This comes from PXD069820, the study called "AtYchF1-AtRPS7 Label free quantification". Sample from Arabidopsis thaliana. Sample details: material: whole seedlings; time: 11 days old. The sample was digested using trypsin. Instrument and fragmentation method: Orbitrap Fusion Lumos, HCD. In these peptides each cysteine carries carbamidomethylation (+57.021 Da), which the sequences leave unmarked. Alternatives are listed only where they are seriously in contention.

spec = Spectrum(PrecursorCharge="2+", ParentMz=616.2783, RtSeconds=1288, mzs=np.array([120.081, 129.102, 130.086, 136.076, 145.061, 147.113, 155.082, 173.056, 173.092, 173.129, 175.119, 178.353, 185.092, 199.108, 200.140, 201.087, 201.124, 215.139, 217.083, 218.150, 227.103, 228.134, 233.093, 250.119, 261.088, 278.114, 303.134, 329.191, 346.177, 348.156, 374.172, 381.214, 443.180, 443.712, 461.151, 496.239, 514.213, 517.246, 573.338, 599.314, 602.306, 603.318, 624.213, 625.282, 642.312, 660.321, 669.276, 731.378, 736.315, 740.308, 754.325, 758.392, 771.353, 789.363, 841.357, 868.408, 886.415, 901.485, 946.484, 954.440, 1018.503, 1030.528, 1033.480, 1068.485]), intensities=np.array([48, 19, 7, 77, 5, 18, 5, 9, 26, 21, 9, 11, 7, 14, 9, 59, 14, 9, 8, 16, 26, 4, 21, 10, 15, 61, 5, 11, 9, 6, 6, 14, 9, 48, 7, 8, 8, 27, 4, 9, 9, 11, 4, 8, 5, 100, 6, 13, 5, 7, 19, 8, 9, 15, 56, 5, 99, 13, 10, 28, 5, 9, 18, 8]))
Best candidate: YNISEEDYAK [99%]
Mods: none
Monoisotopic mass: 1230.5404 Da
Bonds covered: 9 of 9
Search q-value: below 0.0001
Precursor neutral mass: 1230.542 Da
Explained peaks: 129.102 [y1-H2O], 130.086 [y1-NH3], 136.076 [imm. Y], 147.113 [y1], 200.140 [y2-H2O], 201.124 [y2-NH3], 218.150 [y2], 250.119 [a2], 261.088 [b2-NH3], 278.114 [b2], 374.172 [b3-NH3], 381.214 [y3], 461.151 [internal SEED], 496.239 [y4], 625.282 [y5], 736.315 [b6], 754.325 [y6], 841.357 [y7], 954.440 [y8], 1068.485 [y9]
Likely also present: SLEGLQSNVQR [z=2] - 175.119 [y1], 603.318 [y5], 731.378 [y6], 901.485 [y8], 1030.528 [y9]